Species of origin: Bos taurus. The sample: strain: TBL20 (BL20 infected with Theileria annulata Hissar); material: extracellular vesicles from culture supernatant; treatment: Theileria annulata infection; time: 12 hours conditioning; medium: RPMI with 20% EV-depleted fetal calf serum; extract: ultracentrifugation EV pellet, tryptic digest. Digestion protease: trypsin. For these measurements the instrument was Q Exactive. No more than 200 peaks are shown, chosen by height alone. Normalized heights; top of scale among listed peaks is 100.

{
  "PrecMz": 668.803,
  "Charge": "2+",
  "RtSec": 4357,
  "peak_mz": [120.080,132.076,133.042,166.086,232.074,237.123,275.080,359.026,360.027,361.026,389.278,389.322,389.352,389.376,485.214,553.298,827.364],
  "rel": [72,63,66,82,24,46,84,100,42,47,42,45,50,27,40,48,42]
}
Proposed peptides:
1) NC(cam)PLIDNIC(cam)AF - firm
Chemical formula: C57H89N15O18S2
Monoisotopic mass: 1335.5951 Da
Explained intensity: 55%
Bond coverage: 5 of 10
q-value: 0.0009
Species: Bos taurus
Order taken from the database: N1-C2, P3-L4, I5-N7, I8-C9
Ions assigned: 275.080 [b2], 166.086 [y1], 120.080 [Imm-F], 133.042 [Imm-C(cam)], 553.298 [internal PLIDN], 237.123 [y2], 827.364 [b7], 485.214 [b4], 232.074 [internal C(cam)A]